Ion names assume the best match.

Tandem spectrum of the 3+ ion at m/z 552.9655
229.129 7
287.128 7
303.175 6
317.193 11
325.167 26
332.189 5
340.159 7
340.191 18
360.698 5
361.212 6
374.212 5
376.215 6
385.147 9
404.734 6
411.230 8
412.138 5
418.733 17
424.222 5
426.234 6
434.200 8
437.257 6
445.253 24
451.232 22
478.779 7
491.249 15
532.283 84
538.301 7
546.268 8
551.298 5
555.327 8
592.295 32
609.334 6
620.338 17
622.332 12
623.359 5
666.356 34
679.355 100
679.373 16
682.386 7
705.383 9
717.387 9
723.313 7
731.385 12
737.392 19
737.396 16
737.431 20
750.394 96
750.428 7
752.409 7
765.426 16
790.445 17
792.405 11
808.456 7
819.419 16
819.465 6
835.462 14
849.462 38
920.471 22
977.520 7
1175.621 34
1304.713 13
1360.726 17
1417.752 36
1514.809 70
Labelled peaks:
y2-NH3: 229.129
y3: 317.193
internal PTQV: 426.234
y4: 445.253
y5: 532.283
internal PGGKPT: 538.301
y6: 679.355
y7: 750.394
y8: 849.462
y9: 977.520
y11: 1175.621
y13: 1360.726
y14: 1417.752
y15: 1514.809
Likeliest peptide: AAPGGKPTQVAFSQAAR
Reliability: 99%
Not ruled out: -
Theoretical neutral mass: 1655.8744 Da
Precursor mass error: +0.2 ppm
Share of listed intensity explained: 48%
Organism: Caulobacter vibrioides
Measured neutral mass: 1655.875 Da
Order taken from the database: G5-K6, P7-T8, A15-R17
Probable second peptide in the scan: WTNLTNTEK, 2+, precursor 553.78. Ions: y4 491.249, y5 592.295, y6 705.383, y7 819.419, y8 920.471

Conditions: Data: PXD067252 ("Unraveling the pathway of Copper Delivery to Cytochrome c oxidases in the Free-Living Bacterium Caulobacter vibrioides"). Species: Caulobacter vibrioides NA1000. Experimental condition: strain: NA1000; material: whole cells. Digestion of the proteins employed trypsin. Recorded on timsTOF Pro.